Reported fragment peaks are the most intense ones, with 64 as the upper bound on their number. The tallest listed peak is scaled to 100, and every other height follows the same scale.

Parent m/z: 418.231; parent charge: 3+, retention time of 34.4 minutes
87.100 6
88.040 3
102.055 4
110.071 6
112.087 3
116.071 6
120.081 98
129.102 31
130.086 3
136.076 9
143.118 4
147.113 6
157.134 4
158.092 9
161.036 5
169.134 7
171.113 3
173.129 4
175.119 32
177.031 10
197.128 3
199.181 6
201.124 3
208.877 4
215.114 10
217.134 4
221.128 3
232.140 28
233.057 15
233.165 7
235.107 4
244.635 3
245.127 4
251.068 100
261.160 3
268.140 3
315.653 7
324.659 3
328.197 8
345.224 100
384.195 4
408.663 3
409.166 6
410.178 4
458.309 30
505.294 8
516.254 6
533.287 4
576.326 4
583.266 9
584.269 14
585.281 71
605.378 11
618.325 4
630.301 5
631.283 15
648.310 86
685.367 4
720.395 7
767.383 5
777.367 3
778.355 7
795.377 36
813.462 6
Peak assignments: 88.040 D immonium, 112.087 R-NH3 immonium, 120.081 F immonium, 143.118 internal LG-CO, 158.092 y1-NH3+, 171.113 internal LG, 175.119 y1+, 215.114 y2-NH3+, 232.140 y2+, 233.165 internal FI-CO, 261.160 internal FI, 268.140 b2-NH3+, 315.653 b5-H2O++, 324.659 b5++, 328.197 y3-NH3+, 345.224 y3+, 458.309 y4+, 516.254 b4-NH3+, 533.287 b4+, 605.378 y5+, 630.301 b5-H2O+, 631.283 b5-NH3+, 648.310 b5+, 767.383 a6+, 777.367 b6-H2O+, 778.355 b6-NH3+, 795.377 b6+
ID: QRTFDFILGR
Confidence: 0.99
Elemental formula: C57H89N17O15
Calculated monoisotopic mass: 1251.6724 Da
Explained intensity: 57%
Cleavages seen: 6 of 9
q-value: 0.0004
Neutral mass: 1251.671 Da
Residues whose order the peaks leave open: Q1-F4

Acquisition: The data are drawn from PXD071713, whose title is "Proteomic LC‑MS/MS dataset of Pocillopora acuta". The sample was taken from Pocillopora acuta. Sample details: material: whole larvae (pool of 10); time: planula larva. Digest: trypsin. For these measurements the instrument was Q Exactive HF and fragmentation was done by HCD.